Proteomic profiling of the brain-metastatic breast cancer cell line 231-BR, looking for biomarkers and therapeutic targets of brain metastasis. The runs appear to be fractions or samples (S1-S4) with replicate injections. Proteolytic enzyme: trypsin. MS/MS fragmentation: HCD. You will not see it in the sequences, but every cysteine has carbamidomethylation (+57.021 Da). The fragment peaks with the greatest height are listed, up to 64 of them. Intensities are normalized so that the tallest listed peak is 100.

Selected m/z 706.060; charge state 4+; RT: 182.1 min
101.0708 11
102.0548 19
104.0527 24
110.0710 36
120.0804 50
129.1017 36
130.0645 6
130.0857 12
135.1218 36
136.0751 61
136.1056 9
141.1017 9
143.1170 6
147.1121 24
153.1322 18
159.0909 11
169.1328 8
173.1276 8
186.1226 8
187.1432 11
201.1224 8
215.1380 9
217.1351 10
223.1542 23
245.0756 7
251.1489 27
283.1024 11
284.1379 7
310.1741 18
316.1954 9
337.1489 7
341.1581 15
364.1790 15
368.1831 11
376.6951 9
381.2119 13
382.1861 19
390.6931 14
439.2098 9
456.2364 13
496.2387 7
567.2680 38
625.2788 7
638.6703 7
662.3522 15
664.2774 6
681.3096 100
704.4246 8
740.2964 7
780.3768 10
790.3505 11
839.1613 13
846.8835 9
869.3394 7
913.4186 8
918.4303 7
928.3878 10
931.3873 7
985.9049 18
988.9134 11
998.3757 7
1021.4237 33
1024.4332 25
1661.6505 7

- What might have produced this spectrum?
  HIMGQNVADYMRYLMEEDEDAYK [99%]

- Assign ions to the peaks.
  imm(Q)	101.0708
imm(E)	102.0548
imm(M)	104.0527
imm(H)	110.0710
y1-H2O	129.1017
y1-NH3	130.0857
imm(Y)	136.0751
y1	147.1121
a2	223.1542
int. ED	245.0756
b2	251.1489
b5^2	284.1379
y2	310.1741
b6^2	341.1581
b3-H2O	364.1790
y3	381.2119
b3	382.1861
b7^2	390.6931
b4	439.2098
y4	496.2387
b5	567.2680
y5	625.2788
b6-NH3	664.2774
b6	681.3096
b7	780.3768
b13^2	790.3505
y7	869.3394
y14^2	928.3878
y15^2	985.9049
y16^2	1021.4237

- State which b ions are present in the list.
  b2, b3, b4, b5, b6, b7 and b13.